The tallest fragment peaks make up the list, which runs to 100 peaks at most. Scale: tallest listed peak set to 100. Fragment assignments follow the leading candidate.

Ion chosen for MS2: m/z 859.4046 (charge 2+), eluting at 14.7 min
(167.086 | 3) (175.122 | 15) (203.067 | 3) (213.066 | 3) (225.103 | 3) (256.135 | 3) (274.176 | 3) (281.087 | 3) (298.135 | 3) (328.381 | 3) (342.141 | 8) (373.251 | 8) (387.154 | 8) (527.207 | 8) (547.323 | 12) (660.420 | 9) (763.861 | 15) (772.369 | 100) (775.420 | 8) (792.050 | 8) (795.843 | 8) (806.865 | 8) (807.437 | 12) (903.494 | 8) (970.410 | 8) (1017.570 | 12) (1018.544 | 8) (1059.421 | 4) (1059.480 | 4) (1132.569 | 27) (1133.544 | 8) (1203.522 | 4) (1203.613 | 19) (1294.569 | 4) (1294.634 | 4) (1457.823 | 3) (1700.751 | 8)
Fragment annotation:
y1 175.122
y3 373.251
b4 387.154
y5 547.323
y6 660.420
y14-NH3²⁺ 763.861
y14²⁺ 772.369
y7 775.420
y8 903.494
y10 1132.569
y11 1203.613
Match: SSPDQADNQDLSSVVR [very strong]
Modified residues: none
Elemental formula: C68H112N22O30
Precursor error: +1.8 ppm
Share of listed intensity explained: 61%
Bonds covered: 10 of 15
Neutral mass: 1716.795 Da
Residues the ladder does not order: P3-D4, D7-N8

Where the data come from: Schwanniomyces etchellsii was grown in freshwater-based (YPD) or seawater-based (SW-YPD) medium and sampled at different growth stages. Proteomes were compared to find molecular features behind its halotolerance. The digesting enzyme was trypsin. Instrument of acquisition: TripleTOF 6600+.